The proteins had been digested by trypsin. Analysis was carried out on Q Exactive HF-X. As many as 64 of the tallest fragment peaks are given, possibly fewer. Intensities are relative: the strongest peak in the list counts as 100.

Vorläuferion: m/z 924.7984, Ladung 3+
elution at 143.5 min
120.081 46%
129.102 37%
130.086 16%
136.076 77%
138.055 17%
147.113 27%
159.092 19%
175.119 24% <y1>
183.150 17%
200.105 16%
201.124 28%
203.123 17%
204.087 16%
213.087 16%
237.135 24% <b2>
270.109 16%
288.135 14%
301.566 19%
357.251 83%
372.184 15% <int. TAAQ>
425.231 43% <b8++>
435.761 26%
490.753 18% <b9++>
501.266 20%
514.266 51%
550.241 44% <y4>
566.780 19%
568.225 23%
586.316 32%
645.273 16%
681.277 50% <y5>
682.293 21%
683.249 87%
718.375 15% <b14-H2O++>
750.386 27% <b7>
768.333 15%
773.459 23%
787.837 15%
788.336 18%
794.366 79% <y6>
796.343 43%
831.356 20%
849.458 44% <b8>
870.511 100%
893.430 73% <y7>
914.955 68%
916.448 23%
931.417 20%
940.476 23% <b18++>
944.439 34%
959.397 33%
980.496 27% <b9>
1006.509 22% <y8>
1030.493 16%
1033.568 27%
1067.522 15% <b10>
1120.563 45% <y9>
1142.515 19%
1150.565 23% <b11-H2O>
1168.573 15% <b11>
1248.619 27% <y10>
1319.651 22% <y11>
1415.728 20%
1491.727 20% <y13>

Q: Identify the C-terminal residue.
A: R = arginine.

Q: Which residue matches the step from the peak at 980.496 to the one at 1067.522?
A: A difference of 87.026 is observed; it matches serine (S), residue mass 87.032.

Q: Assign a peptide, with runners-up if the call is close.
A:
1. HVITGQNVMSTITAAQNLVLMC[Carbamidomethyl]SQR, probability 0.99
Apparently also in the isolation window: WTDEELGIPPDEEDIYPPGYVPLK [z=3] - 147.113 is y1, 288.135 is b2, 357.251 is y3, 870.511 is y8, 944.439 is b8, 1033.568 is y9